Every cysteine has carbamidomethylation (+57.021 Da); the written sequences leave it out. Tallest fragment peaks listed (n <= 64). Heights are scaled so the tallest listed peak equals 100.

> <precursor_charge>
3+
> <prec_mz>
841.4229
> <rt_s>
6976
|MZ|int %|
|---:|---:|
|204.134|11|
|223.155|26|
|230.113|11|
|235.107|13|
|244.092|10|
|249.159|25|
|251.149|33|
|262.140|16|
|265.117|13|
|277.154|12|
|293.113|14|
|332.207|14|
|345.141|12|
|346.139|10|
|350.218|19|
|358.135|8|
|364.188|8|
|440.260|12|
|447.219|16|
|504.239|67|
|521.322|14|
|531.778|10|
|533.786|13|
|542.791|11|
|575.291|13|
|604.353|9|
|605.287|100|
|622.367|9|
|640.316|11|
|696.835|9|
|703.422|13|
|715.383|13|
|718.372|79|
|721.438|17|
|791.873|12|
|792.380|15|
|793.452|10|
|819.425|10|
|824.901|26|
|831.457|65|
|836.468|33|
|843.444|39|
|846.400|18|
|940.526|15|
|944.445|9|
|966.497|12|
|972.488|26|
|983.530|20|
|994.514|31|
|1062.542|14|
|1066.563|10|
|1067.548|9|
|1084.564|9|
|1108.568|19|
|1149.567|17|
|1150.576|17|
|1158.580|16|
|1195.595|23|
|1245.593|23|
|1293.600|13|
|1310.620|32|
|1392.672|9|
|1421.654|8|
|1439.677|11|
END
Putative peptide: HIVK[+43.0058]TVDFTQDSNYLLTGGQDK (confidence 0.98)
Chemical formula: C110H172N30O38; Precursor mass error: +0.8 ppm; Cleavages seen: 18 of 21; Protein: Serine-threonine kinase receptor-associated protein (STRAP, Q9Y3F4); Position in protein: 101-122; Protein's organism: Homo sapiens; Observed mass: 2521.247 Da
Assigned peaks:
223.155: a2
230.113: int TQ
244.092: int QD
249.159: int YL-CO
251.149: b2
262.140: y2
277.154: int YL
332.207: b3-H2O
345.141: int TQD
350.218: b3
358.135: int GGQD
447.219: y4
504.239: y5
521.322: b4
533.786: b9-H2O++
542.791: b9++
604.353: b5-H2O
605.287: y6
622.367: b5
703.422: b6-H2O
718.372: y7
721.438: b6
819.425: b7-NH3
831.457: y8
836.468: b7
846.400: b14++
966.497: b8-NH3
983.530: b8
994.514: y9
1066.563: b9-H2O
1067.548: b9-NH3
1084.564: b9
1108.568: y10
1195.595: y11
1293.600: y12-NH3
1310.620: y12
1421.654: y13-NH3

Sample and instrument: The sample under study is from Homo sapiens. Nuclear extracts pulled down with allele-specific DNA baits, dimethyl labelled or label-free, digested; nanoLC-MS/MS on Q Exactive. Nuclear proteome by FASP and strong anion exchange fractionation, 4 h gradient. Experimental condition: strain: LoVo. The sample was digested using trypsin. Peptides were fragmented with HCD.